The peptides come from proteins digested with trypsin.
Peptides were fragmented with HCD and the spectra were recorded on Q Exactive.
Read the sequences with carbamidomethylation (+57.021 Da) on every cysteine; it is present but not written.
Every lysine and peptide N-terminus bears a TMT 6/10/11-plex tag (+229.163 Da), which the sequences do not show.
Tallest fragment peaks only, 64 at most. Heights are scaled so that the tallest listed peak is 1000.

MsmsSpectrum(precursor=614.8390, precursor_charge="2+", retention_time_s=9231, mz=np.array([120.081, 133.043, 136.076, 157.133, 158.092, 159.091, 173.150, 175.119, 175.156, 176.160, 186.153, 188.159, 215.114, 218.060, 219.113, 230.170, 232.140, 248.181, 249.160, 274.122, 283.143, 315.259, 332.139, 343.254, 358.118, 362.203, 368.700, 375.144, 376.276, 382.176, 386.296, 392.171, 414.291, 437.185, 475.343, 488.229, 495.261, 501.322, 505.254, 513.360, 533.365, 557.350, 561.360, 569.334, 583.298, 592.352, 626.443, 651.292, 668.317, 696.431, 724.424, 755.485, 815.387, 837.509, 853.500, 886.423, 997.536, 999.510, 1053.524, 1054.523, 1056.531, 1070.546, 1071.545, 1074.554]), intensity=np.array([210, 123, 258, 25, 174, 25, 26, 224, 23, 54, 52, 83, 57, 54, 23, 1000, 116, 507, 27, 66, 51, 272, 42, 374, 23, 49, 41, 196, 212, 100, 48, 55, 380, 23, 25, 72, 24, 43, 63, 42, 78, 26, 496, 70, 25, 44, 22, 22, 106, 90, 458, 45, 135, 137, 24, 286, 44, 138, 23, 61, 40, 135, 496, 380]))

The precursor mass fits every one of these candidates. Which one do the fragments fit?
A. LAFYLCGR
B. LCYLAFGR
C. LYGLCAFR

A
The b and y ion matches total 13 for A, 5 for B and 3 for C.

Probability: 0.99
Peaks accounted for: 230.170 [whole tag], 561.360 [b3], 724.424 [b4], 414.291 [b2], 343.254 [b1], 886.423 [y7], 315.259 [a1], 136.076 [imm(Y)], 175.119 [y1], 120.081 [imm(F)], 375.144 [y3-NH3], 158.092 [y1-NH3], 837.509 [b5], 815.387 [y6], 133.043 [imm(C(cam))], 232.140 [y2], 668.317 [y5], 382.176 [int(AFY)], 696.431 [a4], 533.365 [a3], 488.229 [y4-NH3], 274.122 [int(LC)], 505.254 [y4], 215.114 [y2-NH3], 392.171 [y3], 218.060 [int(CG)], 386.296 [a2], 997.536 [b6], 495.261 [int(AFYL)], 437.185 [int(YLC)], 219.113 [int(AF)], 651.292 [y5-NH3]